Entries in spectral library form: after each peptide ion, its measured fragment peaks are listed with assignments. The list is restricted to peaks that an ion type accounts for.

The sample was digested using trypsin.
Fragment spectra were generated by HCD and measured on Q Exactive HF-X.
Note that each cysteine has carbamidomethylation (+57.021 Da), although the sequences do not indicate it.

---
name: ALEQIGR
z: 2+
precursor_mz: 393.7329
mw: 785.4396
mz: [101.073,157.136,175.122,185.131,232.144,345.229,456.267,473.289,584.323,602.334]
intensity: [0.13,1.00,0.14,0.33,0.24,0.20,0.15,0.36,0.14,1.00]
assignment: ["Imm-Q","a2","y1","b2","y2","y3","y4-NH3","y4","y5-H2O","y5"]
Chance of being right: 0.98